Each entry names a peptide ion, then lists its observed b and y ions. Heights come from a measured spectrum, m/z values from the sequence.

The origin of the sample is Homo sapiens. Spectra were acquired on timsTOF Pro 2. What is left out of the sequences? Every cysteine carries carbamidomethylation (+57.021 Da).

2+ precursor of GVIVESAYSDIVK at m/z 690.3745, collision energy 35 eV
246.181 <8> <y2>
270.181 <23> <b3>
359.265 <15> <y3>
369.250 <20> <b4>
474.292 <16> <y4>
498.292 <23> <b5>
561.324 <10> <y5>
585.324 <6> <b6>
656.361 <12> <b7>
724.388 <17> <y6>
795.425 <39> <y7>
819.425 <18> <b8>
882.457 <100> <y8>
1011.499 <81> <y9>
1021.484 <10> <b10>
1110.568 <25> <y10>
1223.652 <3> <y11>
1233.636 <8> <b12>

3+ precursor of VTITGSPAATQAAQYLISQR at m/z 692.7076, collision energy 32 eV
314.207 <37> <b3>
390.210 <77> <y3>
390.224 <24> <y6++>
415.255 <35> <b4>
454.253 <18> <y7++>
472.277 <46> <b5>
489.772 <29> <y8++>
503.294 <94> <y4>
559.309 <67> <b6>
589.320 <52> <y10++>
616.378 <86> <y5>
639.844 <35> <y11++>
656.361 <7> <b7>
727.398 <26> <b8>
759.407 <78> <y14++>
779.441 <100> <y6>
798.436 <53> <b9>
802.923 <40> <y15++>
831.434 <34> <y16++>
881.958 <54> <y17++>
899.483 <30> <b10>
907.500 <29> <y7>
938.500 <44> <y18++>
978.537 <59> <y8>
1027.542 <19> <b11>
1049.574 <33> <y9>
1098.579 <7> <b12>
1169.616 <16> <b13>
1177.632 <23> <y10>
1278.680 <15> <y11>
1297.675 <7> <b14>
1349.717 <31> <y12>
1573.822 <16> <b16>

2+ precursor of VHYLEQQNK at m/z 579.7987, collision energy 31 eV
237.135 <15> <b2>
261.156 <5> <y2>
389.214 <5> <y3>
400.198 <17> <b3>
513.282 <5> <b4>
517.273 <11> <y4>
642.325 <9> <b5>
646.315 <12> <y5>
759.400 <37> <y6>
770.383 <6> <b6>
898.442 <5> <b7>
922.463 <100> <y7>
1012.485 <2> <b8>
1059.522 <4> <y8>

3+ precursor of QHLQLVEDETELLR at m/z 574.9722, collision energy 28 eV
266.125 <28> <b2>
288.203 <71> <y2>
379.209 <68> <b3>
401.287 <28> <y3>
424.735 <5> <b7++>
482.248 <41> <b8++>
507.267 <58> <b4>
530.330 <32> <y4>
597.293 <55> <b10++>
620.352 <100> <b5>
631.377 <67> <y5>
719.420 <74> <b6>
760.420 <22> <y6>
848.462 <40> <b7>
875.447 <39> <y7>
963.489 <16> <b8>
1004.490 <100> <y8>
1092.532 <11> <b9>
1103.558 <22> <y9>

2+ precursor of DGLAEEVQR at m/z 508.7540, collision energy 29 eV
173.056 <1> <b2>
286.140 <5> <b3>
303.178 <2> <y2>
357.177 <4> <b4>
402.246 <9> <y3>
486.219 <1> <b5>
531.289 <18> <y4>
615.262 <1> <b6>
660.331 <57> <y5>
714.330 <1> <b7>
731.368 <100> <y6>
844.452 <7> <y7>
901.474 <1> <y8>

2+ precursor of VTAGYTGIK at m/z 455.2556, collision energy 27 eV
260.197 <11> <y2>
272.160 <9> <b3>
317.218 <9> <y3>
418.266 <19> <y4>
492.245 <6> <b5>
581.329 <15> <y5>
638.351 <41> <y6>
650.314 <10> <b7>
709.388 <100> <y7>
763.398 <13> <b8>
810.436 <42> <y8>

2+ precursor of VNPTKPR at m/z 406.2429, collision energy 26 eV
214.119 <12> <b2>
272.172 <12> <y2>
400.267 <22> <y3>
501.314 <12> <y4>
598.367 <100> <y5>
712.410 <12> <y6>

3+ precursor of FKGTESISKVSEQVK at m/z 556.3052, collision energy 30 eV
246.181 <19> <y2>
282.145 <13> <b5++>
409.243 <38> <y7++>
452.759 <27> <y8++>
503.282 <13> <y4>
509.301 <26> <y9++>
539.301 <31> <b10++>
563.282 <24> <b5>
590.314 <28> <y5>
617.338 <36> <y11++>
650.314 <36> <b6>
689.383 <48> <y6>
696.372 <100> <y13++>
760.420 <25> <y14++>
763.398 <25> <b7>
817.478 <22> <y7>
850.430 <27> <b8>
904.510 <29> <y8>
978.525 <5> <b9>
1017.594 <5> <y9>
1233.668 <13> <y11>

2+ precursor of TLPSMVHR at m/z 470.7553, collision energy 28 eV
312.178 <7> <y2>
411.246 <7> <y3>
542.287 <9> <y4>
629.319 <36> <y5>
629.333 <6> <b6>
726.372 <100> <y6>
839.456 <4> <y7>

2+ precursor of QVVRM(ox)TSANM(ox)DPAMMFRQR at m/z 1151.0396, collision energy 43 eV
737.388 <52> <y5>
939.465 <35> <y7>
1036.518 <43> <y8>
1150.534 <39> <b10>
1151.545 <100> <y9>

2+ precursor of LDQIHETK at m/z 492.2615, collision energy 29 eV
229.118 <33> <b2>
248.160 <23> <y2>
357.177 <21> <b3>
377.203 <17> <y3>
470.261 <12> <b4>
514.262 <96> <y4>
607.320 <21> <b5>
627.346 <39> <y5>
736.362 <17> <b6>
755.405 <20> <y6>
837.410 <15> <b7>
870.432 <100> <y7>